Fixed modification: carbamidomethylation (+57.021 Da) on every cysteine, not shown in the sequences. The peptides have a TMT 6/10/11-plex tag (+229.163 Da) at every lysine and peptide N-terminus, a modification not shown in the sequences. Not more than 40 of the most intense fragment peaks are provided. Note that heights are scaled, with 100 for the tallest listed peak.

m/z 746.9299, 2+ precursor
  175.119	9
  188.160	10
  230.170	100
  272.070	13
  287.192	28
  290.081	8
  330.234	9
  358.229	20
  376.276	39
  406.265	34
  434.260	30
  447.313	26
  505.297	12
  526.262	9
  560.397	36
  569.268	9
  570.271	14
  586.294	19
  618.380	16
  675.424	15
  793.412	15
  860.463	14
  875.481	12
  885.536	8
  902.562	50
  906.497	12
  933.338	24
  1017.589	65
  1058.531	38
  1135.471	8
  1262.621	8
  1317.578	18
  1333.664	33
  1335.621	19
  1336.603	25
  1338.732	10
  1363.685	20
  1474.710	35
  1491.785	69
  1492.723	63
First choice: QFLEQQNK - 55%
Neutral mass: 1491.845 Da
Identified fragments: tag ion at 230.170, y1 at 376.276, b1 at 358.229, b3 at 618.380, b2 at 505.297, b5 at 875.481, a1 at 330.234

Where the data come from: The sample was taken from Homo sapiens. Sample details: material: esophageal biopsy; multiplexed: Barrett's esophagus, paired adjacent normal and non-Barrett's control biopsies. The digest was prepared with trypsin. MS/MS acquired on Q Exactive HF-X. Note that fragments of known charge are reported as if singly charged.